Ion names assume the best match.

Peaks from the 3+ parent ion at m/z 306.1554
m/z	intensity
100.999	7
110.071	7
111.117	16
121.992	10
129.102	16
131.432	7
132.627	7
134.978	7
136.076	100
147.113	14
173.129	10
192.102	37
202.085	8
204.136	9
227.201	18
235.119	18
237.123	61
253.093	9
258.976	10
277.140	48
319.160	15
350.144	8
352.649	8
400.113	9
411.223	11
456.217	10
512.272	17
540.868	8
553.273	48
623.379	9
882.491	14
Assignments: 147.113 is y1 +K, 204.136 is y2 +G, 319.160 is y3 +D, 456.217 is y4 +H, 553.273 is y5 +P, 277.140 is y5(2+), 129.102 is y1-18, 235.119 is internal PH, 253.093 is internal HD, 350.144 is internal PHD, 110.071 is immonium H, 136.076 is immonium Y
ID: VYTPHDGK, 0.99
Modified residues: none
Formula: C41H61N11O13
Calculated monoisotopic mass: 915.4450 Da
Precursor mass error: -0.7 ppm
Matched intensity: 52%
Backbone bonds with an ion: 5 of 7
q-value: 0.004
Source protein: Spectrin beta chain, erythrocytic (Sptb, P15508)
Position in protein: 380-387
Observed mass: 915.444 Da
Residues the ladder does not order: V1-T3

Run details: organism=Mus musculus. Proteins were subjected to digestion with trypsin. The mass spectrometer used for acquisition was Q Exactive.